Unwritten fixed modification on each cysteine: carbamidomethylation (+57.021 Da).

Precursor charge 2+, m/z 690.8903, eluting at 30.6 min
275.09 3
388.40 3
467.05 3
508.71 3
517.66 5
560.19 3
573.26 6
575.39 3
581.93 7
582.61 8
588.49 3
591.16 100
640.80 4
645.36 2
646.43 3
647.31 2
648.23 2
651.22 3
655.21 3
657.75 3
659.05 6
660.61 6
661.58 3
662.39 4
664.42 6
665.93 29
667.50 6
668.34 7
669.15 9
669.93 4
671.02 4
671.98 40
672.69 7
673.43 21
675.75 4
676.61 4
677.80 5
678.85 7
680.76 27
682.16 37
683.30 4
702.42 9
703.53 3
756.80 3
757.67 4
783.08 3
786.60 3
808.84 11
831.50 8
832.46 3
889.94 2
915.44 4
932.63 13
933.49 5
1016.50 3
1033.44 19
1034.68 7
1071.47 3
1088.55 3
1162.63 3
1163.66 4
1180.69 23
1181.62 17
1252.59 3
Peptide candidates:
- TVFTTENSILKK 0.99
Mods: none | Formula: C62H105N15O20 | Calculated monoisotopic mass: 1379.7660 Da | Error: +0.0 ppm | Matched intensity: 46% | Bond coverage: 8 of 11 | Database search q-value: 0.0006 | Taxon: Mus musculus | Stretches of unproven order: T1-V2, S8-I9
Interpreted peaks: 275.09 = y(2), 388.40 = y(3), 588.49 = y(5), 591.16 = y(10)²⁺, 682.16 = p-H2O²⁺, 702.42 = y(6), 703.53 = y(6)+i, 831.50 = y(7), 832.46 = y(7)+i, 915.44 = y(8)-NH3, 932.63 = y(8), 933.49 = y(8)+i, 1016.50 = y(9)-NH3, 1033.44 = y(9), 1088.55 = b(10)-H2O, 1162.63 = y(10)-H2O, 1163.66 = y(10)-NH3, 1180.69 = y(10), 1181.62 = y(10)+i

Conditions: The sample material stems from Mus musculus. Conditions of this sample: run type: fraction series; material: bone marrow-derived macrophage conditioned medium; medium: serum-free medium; time: 24 hours culture; extract: SDS-PAGE gel slices, in-gel trypsin digest. Proteolysis: trypsin. The instrument was LTQ Orbitrap. Low-resolution MS/MS; allow 0.5 m/z on fragment masses.